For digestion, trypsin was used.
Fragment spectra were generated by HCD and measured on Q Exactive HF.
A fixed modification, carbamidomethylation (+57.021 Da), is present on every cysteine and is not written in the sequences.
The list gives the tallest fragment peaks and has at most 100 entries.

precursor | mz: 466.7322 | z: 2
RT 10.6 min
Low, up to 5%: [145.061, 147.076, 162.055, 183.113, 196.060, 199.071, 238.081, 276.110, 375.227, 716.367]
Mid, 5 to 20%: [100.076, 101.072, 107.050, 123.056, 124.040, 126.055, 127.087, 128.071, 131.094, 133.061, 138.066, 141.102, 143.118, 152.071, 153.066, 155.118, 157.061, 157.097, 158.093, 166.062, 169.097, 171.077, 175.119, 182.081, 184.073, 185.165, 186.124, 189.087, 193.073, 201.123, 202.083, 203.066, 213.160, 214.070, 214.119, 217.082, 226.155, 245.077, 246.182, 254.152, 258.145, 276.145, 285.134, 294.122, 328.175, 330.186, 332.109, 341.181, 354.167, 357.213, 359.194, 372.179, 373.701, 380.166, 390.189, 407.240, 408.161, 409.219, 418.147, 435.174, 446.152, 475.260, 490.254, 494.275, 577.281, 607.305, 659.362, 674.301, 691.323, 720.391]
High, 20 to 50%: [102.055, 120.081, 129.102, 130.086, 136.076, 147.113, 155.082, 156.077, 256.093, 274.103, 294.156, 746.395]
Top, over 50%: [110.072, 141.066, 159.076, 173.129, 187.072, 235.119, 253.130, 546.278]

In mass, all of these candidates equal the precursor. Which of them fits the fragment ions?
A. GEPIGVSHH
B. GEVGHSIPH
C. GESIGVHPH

Candidate C: GESIGVHPH. b and y ions with a match: 5 for A, 5 for B and 10 for C.

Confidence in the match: 99%
Identified fragments: {"156.077": "y1", "253.130": "y2", "390.189": "y3", "546.278": "y5", "659.362": "y6", "330.186": "y6(2+)", "746.395": "y7", "373.701": "y7(2+)", "187.072": "b2", "274.103": "b3", "138.066": "y1-H2O", "235.119": "y2-H2O", "372.179": "y3-H2O", "256.093": "b3-H2O", "159.076": "a2", "258.145": "SIG internal", "294.156": "GVH internal", "357.213": "SIGV internal", "407.240": "IGVH internal", "102.055": "Imm-E", "110.072": "Imm-H"}